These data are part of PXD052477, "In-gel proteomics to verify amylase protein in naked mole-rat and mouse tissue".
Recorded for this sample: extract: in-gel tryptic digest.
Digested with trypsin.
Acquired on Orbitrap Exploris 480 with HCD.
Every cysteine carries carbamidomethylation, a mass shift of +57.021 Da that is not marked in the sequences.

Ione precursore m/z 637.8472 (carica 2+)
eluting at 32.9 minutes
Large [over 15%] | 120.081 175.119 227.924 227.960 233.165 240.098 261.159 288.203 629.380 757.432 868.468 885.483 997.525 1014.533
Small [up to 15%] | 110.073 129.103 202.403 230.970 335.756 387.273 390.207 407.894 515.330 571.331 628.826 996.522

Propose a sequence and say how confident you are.
FLEQQNQVLR
How sure: near certain

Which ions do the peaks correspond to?
120.081 -> Imm-F; 175.119 -> y1; 233.165 -> a2; 261.159 -> b2; 288.203 -> y2; 387.273 -> y3; 390.207 -> b3; 515.330 -> y4; 629.380 -> y5; 757.432 -> y6; 868.468 -> y7-NH3; 885.483 -> y7; 996.522 -> y8-H2O; 997.525 -> y8-H2O isotope; 1014.533 -> y8

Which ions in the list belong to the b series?
b2 and b3.